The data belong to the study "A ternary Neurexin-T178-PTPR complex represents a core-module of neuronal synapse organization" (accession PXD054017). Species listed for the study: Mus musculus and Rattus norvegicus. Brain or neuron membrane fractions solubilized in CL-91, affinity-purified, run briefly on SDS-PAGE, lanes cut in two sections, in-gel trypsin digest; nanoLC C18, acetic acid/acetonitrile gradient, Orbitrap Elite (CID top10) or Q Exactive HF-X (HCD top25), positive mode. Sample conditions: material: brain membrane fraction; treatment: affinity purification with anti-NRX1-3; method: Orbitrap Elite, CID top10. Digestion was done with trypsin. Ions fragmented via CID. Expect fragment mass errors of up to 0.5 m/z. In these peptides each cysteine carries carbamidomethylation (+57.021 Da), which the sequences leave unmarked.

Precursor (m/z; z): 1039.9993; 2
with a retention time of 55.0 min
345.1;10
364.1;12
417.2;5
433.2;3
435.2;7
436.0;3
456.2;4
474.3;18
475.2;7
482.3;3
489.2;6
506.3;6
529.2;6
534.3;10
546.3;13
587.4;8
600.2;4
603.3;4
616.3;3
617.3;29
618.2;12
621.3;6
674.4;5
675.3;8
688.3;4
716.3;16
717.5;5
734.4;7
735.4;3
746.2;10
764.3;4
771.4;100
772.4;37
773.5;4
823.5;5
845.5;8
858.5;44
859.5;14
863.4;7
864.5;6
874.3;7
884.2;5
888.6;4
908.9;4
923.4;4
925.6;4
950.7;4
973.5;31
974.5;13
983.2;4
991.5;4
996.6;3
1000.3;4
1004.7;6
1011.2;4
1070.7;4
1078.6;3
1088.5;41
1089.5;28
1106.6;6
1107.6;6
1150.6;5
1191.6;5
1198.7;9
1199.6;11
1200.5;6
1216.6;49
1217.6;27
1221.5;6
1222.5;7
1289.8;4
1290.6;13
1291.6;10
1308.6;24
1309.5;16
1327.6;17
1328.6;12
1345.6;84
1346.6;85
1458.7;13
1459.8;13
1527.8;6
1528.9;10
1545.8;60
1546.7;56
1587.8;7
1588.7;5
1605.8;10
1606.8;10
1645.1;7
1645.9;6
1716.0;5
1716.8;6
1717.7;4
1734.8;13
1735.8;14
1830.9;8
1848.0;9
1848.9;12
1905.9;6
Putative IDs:
1. AYEAVSIEQDDSPSLELGR (prob. 0.99)
PTMs: none
Formula: C88H139N23O35
Theoretical neutral mass: 2077.9804 Da
Precursor mass error: +1.8 ppm
Explained intensity: 76%
Backbone bonds with an ion: 15 of 18
Order taken from the database: Y2-E3, L17-R19
Peak identities: 771.4 = y7 | 1346.6 = y12+i | 1345.6 = y12 | 1545.8 = y14 | 1546.7 = y14+i | 1216.6 = y11 | 858.5 = y8 | 1088.5 = y10 | 772.4 = y7+i | 973.5 = y9 | 1217.6 = y11+i | 1308.6 = b12 | 474.3 = y4 | 1327.6 = y12-H2O | 1309.5 = b12+i | 716.3 = b7-H2O | 859.5 = y8+i | 1735.8 = b16+i | 1459.8 = y13+i | 1734.8 = b16 | 1290.6 = b12-H2O | 1458.7 = y13 | 364.1 = b3 | 1199.6 = y11-NH3 | 345.1 = y3 | 1606.8 = b15+i | 534.3 = b5 | 1605.8 = b15 | 1291.6 = b12-H2O+i | 587.4 = y5 | 1830.9 = b17-NH3 | 845.5 = b8-H2O | 863.4 = b8 | 475.2 = y4+i | 734.4 = b7 | 435.2 = b4 | 1587.8 = b15-H2O | 1004.7 = y18²⁺ | 506.3 = a5 | 1527.8 = y14-H2O | 1200.5 = y11-NH3+i | 1716.8 = b16-H2O | 1106.6 = b10 | 621.3 = b6 | 1221.5 = b11 | 674.4 = y6 | 1716.0 = y16 | 717.5 = b7-H2O+i | 417.2 = b4-H2O | 456.2 = y4-H2O | 1070.7 = y10-H2O | 603.3 = b6-H2O | 991.5 = b9 | 735.4 = b7+i | 1078.6 = a10